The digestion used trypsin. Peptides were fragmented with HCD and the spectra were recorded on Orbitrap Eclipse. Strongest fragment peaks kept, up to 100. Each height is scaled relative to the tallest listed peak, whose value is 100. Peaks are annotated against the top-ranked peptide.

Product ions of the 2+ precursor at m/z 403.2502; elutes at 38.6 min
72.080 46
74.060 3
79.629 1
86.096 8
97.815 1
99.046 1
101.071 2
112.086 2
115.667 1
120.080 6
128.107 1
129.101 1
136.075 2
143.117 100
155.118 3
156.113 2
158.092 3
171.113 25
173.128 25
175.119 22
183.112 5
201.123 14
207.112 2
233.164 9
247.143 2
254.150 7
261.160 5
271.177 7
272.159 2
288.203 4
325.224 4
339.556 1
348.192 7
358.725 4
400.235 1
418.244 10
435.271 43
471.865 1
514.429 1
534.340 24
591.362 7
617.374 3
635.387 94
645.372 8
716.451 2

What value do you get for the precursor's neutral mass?
804.486 Da, calculated as (m/z − 1.00728) × 2.

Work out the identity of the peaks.
72.08 -> imm. V, 74.06 -> imm. T, 86.10 -> imm. L/I, 112.09 -> imm. R-17, 120.08 -> imm. F, 143.12 -> a2, 158.09 -> y1-17, 171.11 -> b2, 173.13 -> int(VT-28), 175.12 -> y1, 183.11 -> int(VT-18), 201.12 -> int(VT), 233.16 -> int(FI-28), 247.14 -> int(VF), 254.15 -> b3-18, 261.16 -> int(FI), 271.18 -> y2-17, 272.16 -> b3, 288.20 -> y2, 348.19 -> int(TVF), 358.73 -> y6-18^2, 418.24 -> y3-17, 435.27 -> y3, 534.34 -> y4, 617.37 -> y5-18, 635.39 -> y5, 716.45 -> y6-18

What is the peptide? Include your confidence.
AVTVFIR
Match probability: 99%

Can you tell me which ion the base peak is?
Ion: a2. m/z: 143.117. Corresponds to the first 2 residues (AV), charge 1+, minus CO.

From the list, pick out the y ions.
y1, y2, y3, y4 and y5.

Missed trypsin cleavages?
There are none.

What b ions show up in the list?
b2 and b3.